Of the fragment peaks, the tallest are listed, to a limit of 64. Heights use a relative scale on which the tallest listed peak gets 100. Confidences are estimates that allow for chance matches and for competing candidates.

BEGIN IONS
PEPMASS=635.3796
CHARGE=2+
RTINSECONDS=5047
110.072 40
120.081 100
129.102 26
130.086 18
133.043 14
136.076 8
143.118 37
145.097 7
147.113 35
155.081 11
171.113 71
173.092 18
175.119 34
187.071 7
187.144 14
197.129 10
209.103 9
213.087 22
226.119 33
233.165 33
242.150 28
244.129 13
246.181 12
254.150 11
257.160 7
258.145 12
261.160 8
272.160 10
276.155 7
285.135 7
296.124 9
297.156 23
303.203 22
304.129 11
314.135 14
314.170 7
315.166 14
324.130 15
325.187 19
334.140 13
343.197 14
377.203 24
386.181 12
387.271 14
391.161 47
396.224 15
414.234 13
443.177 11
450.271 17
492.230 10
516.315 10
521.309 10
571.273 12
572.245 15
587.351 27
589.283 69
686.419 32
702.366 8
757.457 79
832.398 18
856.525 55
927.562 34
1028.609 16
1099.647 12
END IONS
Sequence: VAATAVAVAELVR, probability 0.99
Formula: C56H100N16O17
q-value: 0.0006
Observed mass: 1268.745 Da
Residues whose order the peaks leave open: V1-A2, L11-V12
Peak labels:
143.118	a2
171.113	b2
175.119	y1
226.119	internal AAT-18
242.150	b3
244.129	internal AAT
254.150	internal TAV-18
257.160	y2-17
272.160	internal TAV
314.170	internal AEL
315.166	internal AATA
325.187	b4-18
343.197	b4
387.271	y3
396.224	b5-18
414.234	b5
516.315	y4
587.351	y5
686.419	y6
757.457	y7
856.525	y8
927.562	y9
1028.609	y10
1099.647	y11

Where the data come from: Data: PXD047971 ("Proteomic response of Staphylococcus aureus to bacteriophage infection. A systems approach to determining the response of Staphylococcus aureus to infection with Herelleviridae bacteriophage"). The sample was obtained from Staphylococcus aureus. The study asks how a phage-resistant clinical Staphylococcus aureus strain of sequence type 239 responds to infection with a Herelleviridae phage. Exponential cultures were either infected with phage vB_SauM-515A1 at MOI 10 or left uninfected for 30 min, in three biological replicates, and analysed by proteomics alongside transcriptomics. Cells were lysed with lysostaphin and deoxycholate, reduced with TCEP, alkylated with chloroacetamide, precipitated with chloroform-methanol, digested with trypsin and desalted on C18. Analysis was by nanoLC reversed-phase C18 on a Q Exactive HF-X with nano-ESI. Conditions of this sample: strain: SA191REV (sequence type 239); material: cells; medium: LB. Enzyme used for proteolysis: trypsin.